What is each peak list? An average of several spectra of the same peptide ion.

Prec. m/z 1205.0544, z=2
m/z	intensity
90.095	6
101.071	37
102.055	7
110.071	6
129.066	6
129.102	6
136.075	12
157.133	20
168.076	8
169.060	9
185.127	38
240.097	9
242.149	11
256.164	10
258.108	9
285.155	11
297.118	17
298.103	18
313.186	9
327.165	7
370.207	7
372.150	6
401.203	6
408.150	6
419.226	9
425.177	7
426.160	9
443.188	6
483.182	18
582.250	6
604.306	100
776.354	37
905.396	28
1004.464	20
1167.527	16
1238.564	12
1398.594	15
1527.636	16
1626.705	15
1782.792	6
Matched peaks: 256.164 (y_2 +AR(+10)) | 419.226 (y_3 +Y) | 604.306 (y_5 +GQ) | 776.354 (y_7 +GD) | 905.396 (y_8 +E) | 1004.464 (y_9 +V) | 1167.527 (y_10 +Y) | 1238.564 (y_11 +A) | 1398.594 (y_12 +C(cam)) | 1527.636 (y_13 +E) | 1626.705 (y_14 +V) | 1782.792 (y_16 +GV) | 185.127 (b_2 +AL) | 313.186 (b_3 +Q) | 370.207 (b_4 +G) | 157.133 (a_2) | 240.097 (int EQ-H2O) | 242.149 (int LQ) | 258.108 (int EQ) | 285.155 (int QGV) | 372.150 (int GEQG) | 443.188 (int QGEQ) | 101.071 (immonium Q) | 102.055 (immonium E) | 136.075 (immonium Y)
Best candidate: ALQGEQGVVEC(cam)AYVEGDGQYAR(+10)
Probability correct: 99%
Calculated monoisotopic mass: 2408.0942 Da | Matched intensity: 77% | Bond coverage: 15 of 21 | Protein: Malate dehydrogenase (mdh, P61889) | Protein positions: 241-262 | Protein's organism: Escherichia coli

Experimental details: Species of origin: Escherichia coli. Fragment ions were generated by HCD.